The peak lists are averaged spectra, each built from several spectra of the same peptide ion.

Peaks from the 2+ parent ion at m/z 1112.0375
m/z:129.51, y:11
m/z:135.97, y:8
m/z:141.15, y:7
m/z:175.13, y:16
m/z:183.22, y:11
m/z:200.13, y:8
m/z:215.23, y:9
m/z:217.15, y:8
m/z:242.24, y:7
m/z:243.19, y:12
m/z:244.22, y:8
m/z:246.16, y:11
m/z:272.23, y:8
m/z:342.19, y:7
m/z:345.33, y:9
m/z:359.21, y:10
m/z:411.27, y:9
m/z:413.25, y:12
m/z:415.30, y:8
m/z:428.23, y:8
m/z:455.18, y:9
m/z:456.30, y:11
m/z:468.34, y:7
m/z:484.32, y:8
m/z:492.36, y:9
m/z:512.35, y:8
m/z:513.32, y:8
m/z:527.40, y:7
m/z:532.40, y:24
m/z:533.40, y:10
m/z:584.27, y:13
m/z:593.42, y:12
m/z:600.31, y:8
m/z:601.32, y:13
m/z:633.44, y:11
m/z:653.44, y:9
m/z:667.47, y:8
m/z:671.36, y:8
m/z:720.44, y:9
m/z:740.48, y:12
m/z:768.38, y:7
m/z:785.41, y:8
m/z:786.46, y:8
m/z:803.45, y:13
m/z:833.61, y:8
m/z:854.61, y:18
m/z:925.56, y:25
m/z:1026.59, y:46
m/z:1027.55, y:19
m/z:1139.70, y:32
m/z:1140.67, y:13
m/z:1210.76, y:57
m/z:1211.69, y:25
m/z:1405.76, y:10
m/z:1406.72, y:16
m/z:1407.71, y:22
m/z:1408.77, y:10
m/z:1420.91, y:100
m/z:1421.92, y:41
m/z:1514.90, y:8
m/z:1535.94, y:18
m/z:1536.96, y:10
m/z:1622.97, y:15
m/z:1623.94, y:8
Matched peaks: 175.13 is y1 +R; 246.16 is y2 +A; 345.33 is y3 +V; 492.36 is y4 +F; 593.42 is y5 +T; 740.48 is y6 +F; 854.61 is y7 +N; 925.56 is y8 +A; 1026.59 is y9 +T; 1139.70 is y10 +L; 1210.76 is y11 +A; 1420.91 is y13 +PI; 1535.94 is y14 +D; 768.38 is y14^2+; 1622.97 is y15 +S; 244.22 is b3 +ADG; 359.21 is b4 +D; 601.32 is b6 +NQ; 803.45 is b8 +SD; 653.44 is y12-H2O^2+; 342.19 is b4-NH3; 455.18 is b5-H2O; 456.30 is b5-NH3; 584.27 is b6-NH3; 671.36 is b7-NH3; 785.41 is b8-H2O; 1027.55 is y9 isotope; 1140.67 is y10 isotope; 1211.69 is y11 isotope; 1421.92 is y13 isotope; 1536.96 is y14 isotope; 1623.94 is y15 isotope
Best hit: ADGDNQSDPIALTANFTFVAR
Reliability: secure, 99%
Modifications: none
Chemical formula: C96H147N27O34
Monoisotopic mass: 2222.0604 Da
Intensity explained: 66%
Order not shown by the fragments: A1-G3, N5-Q6, P9-I10

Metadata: Species: Zea mays. Method used for fragmentation: HCD. Fragment m/z values are accurate only to about 0.5.